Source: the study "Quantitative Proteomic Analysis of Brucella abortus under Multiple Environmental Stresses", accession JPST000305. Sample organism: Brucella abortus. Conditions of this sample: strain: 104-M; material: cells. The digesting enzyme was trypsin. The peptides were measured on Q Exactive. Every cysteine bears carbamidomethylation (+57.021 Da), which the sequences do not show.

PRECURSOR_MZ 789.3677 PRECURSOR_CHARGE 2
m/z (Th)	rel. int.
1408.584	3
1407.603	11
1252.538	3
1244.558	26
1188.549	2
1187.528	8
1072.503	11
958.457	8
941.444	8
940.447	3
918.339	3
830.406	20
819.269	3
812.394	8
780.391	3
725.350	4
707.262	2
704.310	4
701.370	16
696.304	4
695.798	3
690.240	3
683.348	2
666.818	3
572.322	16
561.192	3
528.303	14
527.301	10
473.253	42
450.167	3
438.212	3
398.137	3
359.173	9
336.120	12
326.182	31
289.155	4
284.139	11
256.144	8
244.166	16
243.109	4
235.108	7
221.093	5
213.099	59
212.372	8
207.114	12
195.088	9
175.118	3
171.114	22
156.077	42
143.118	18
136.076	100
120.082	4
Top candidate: VAYGDNQEEVFLGH
Confidence: 99%
Molecular formula: C70H100N18O24
Calculated monoisotopic mass: 1576.7158 Da
Precursor error: +3.2 ppm
Share of listed intensity explained: 81%
Bond coverage: 12 of 13
Source protein: ATP-dependent zinc metalloprotease FtsH (ftsH, Q57BI9)
Location: 520-533
Species: Brucella abortus
Measured neutral mass: 1576.721 Da
Peptide ends: one end was not made by the enzyme
Ion assignments:
136.076,imm(Y)
213.099,y2
156.077,y1
473.253,y4
326.182,y3
1244.558,y11
171.114,b2
830.406,y7
143.118,a2
572.322,y5
701.370,y6
207.114,int AY-CO
336.120,int YGD
1407.603,y12
1072.503,y9
195.088,y2-H2O
1187.528,y10
812.394,y7-H2O
958.457,y8
941.444,y8-NH3
235.108,int AY
221.093,int YG
120.082,imm(F)
696.304,y12-NH3²⁺ iso1
704.310,y12²⁺
243.109,int NQ
1252.538,b11
695.798,y12-NH3²⁺
940.447,y8-H2O
683.348,y6-H2O